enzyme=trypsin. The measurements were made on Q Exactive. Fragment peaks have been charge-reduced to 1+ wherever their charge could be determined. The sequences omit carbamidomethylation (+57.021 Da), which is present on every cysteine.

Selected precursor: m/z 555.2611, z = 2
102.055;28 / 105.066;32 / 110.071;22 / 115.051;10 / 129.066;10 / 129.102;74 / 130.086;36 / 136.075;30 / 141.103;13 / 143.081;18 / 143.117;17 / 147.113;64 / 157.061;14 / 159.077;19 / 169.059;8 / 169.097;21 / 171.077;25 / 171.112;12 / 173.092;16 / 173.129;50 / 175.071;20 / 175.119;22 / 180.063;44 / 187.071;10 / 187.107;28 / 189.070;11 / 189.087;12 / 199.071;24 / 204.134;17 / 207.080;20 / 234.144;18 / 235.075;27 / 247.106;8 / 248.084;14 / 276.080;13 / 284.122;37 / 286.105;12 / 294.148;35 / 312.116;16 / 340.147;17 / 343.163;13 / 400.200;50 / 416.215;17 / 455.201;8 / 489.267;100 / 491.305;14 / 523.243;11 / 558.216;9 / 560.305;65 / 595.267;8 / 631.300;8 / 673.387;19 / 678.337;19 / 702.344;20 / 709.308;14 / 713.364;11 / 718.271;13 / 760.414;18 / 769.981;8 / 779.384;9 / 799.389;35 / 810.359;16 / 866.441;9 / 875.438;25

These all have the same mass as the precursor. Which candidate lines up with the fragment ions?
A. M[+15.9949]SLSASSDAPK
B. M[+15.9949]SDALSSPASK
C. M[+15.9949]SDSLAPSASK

M[+15.9949]SDSLAPSASK, choice C.

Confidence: 99%
Assigned peaks:
| m/z | ion |
|---|---|
| 147.113 | y1 |
| 234.144 | y2 |
| 489.267 | y5 |
| 560.305 | y6 |
| 673.387 | y7 |
| 760.414 | y8 |
| 875.438 | y9 |
| 235.075 | b2 |
| 129.102 | y1-H2O |
| 130.086 | y1-NH3 |
| 171.077 | b2-CH4SO |
| 286.105 | b3-CH4SO |
| 207.080 | a2 |
| 343.163 | int(PSAS) |